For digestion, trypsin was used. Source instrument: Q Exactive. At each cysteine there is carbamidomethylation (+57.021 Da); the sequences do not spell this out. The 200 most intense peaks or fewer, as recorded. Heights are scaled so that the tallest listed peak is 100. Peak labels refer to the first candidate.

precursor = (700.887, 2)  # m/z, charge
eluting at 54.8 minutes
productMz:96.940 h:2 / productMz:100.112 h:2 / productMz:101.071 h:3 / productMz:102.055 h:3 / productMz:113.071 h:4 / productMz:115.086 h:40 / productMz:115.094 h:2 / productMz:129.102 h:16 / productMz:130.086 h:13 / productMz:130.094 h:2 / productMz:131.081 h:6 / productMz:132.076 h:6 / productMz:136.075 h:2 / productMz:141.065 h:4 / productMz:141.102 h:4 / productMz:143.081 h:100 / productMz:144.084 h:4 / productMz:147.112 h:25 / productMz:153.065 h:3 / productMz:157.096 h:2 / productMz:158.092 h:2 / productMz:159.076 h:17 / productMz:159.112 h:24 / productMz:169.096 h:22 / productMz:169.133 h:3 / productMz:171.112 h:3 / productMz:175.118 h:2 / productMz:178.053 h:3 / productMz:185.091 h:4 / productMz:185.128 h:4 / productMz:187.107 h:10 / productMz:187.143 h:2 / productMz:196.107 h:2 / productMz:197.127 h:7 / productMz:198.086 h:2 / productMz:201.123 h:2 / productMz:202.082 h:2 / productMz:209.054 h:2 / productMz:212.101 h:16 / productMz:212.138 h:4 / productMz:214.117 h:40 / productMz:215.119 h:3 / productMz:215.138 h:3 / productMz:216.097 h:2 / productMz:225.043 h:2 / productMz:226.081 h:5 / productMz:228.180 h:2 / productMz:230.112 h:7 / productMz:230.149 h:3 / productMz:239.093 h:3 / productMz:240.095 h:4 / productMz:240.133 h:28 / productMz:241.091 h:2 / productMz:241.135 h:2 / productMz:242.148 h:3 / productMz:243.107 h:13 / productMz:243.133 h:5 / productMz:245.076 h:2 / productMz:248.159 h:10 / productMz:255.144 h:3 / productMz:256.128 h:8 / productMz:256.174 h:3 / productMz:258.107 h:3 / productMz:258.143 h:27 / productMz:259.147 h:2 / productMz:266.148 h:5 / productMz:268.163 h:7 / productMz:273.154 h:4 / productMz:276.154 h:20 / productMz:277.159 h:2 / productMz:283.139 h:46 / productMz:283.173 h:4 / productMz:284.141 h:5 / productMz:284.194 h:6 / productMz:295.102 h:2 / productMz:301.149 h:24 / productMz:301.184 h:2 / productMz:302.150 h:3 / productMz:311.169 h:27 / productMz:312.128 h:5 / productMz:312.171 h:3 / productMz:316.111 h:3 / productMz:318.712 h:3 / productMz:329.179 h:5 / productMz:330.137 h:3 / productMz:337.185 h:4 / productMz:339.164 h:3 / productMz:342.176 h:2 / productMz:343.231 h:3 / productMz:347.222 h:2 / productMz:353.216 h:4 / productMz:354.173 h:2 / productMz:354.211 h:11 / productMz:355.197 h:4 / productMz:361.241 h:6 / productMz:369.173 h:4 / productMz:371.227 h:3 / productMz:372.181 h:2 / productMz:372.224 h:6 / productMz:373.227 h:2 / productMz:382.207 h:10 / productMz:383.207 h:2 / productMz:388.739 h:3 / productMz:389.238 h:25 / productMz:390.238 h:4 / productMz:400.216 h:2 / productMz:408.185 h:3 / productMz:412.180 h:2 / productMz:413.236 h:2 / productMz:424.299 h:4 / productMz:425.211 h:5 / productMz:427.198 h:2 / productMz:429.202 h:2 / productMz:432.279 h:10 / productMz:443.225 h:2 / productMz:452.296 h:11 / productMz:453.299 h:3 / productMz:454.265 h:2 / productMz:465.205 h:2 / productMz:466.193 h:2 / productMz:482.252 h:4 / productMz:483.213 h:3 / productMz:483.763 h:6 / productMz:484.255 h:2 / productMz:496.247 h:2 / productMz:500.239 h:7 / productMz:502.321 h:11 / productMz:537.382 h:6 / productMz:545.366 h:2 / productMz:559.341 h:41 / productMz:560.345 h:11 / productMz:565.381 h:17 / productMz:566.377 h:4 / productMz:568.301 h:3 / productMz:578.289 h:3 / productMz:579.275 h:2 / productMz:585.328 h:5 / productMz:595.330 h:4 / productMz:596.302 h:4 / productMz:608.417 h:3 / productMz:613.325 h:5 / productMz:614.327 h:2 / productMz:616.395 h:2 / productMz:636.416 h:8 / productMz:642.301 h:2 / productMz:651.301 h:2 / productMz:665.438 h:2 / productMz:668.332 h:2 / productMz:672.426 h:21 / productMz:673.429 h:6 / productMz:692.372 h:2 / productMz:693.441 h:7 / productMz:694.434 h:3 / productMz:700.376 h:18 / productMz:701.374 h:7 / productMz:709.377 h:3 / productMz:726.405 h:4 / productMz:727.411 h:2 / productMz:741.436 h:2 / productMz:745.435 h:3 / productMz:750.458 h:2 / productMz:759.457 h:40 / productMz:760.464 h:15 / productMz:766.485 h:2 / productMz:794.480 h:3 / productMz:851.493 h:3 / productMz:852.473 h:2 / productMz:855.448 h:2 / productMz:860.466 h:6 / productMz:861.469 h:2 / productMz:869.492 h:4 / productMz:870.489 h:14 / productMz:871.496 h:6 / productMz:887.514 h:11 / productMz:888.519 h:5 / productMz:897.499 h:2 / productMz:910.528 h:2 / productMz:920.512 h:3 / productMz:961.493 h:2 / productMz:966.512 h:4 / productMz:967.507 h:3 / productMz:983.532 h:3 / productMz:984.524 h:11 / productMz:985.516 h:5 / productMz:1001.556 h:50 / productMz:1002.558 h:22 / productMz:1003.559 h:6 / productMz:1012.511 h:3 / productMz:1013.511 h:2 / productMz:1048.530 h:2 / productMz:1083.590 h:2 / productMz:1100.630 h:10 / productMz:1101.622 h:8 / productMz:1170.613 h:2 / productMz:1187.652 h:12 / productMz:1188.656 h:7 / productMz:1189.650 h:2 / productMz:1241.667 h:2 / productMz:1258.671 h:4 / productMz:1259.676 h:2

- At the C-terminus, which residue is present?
  Lysine, i.e. K.

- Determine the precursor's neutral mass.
  1399.759 Da, obtained as 2 × (m/z − 1.00728).

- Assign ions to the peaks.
  y1 (147.112) | y2 (276.154) | y3 (389.238) | y4 (502.321) | y5 (559.341) | y6 (672.426) | y7 (759.457) | y8 (887.514) | y9 (1001.556) | y10 (1100.630) | y11 (1187.652) | b2 (143.081) | b3 (214.117) | b4 (301.149) | b5 (400.216) | y1-H2O (129.102) | y1-NH3 (130.086) | y2-H2O (258.143) | y3-H2O (371.227) | y8-NH3 (870.489) | y9-NH3 (984.524) | y10-NH3 (1083.590) | y11-H2O 2+ (585.328) | y12-NH3 (1241.667) | b3-H2O (196.107) | b4-H2O (283.139) | b5-H2O (382.207) | b6-H2O (496.247) | a2 (115.086) | a4 (273.154) | a5 (372.224) | precursor-NH3 2+ (692.372) | int. AS-CO (131.081) | int. AS-H2O (141.065) | int. AS (159.076) | int. SV-CO (159.112) | int. SV-H2O (169.096) | int. LG (171.112) | int. SV (187.107) | int. QS-H2O (198.086) | int. SL (201.123) | int. AAS-H2O (212.101) | int. LE-CO (215.138) | int. QS (216.097) | int. AAS (230.112) | int. NQ (243.107) | int. LE (243.133) | int. LGL (284.194) | int. QSL-H2O (311.169) | int. NQS-H2O (312.128) | int. QSL (329.179) | int. NQS (330.137) | int. VNQ (342.176) | int. GLLE (413.236) | int. NQSL (443.225) | immonium Q (101.071) | immonium E (102.055) | b2 iso1 (144.084) | b3 iso1 (215.119) | y2-H2O iso1 (259.147) | y2 iso1 (277.159) | b4-H2O iso1 (284.141) | b4 iso1 (302.150) | int. QSL-H2O iso1 (312.171) | a5 iso1 (373.227) | b5-H2O iso1 (383.207) | y3 iso1 (390.238) | y5 iso1 (560.345) | y6 iso1 (673.429) | y7 iso1 (760.464) | y8-NH3 iso1 (871.496) | y8 iso1 (888.519) | y9 iso1 (1002.558) | y9 iso2 (1003.559) | y11 iso1 (1188.656) | y11 iso2 (1189.650)

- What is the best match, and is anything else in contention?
  AAASVNQSLGLLEK (confident, 99%)

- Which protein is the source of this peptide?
  Fumarate hydratase class II (fumC, A0A0K2GC26), residues 69 to 82.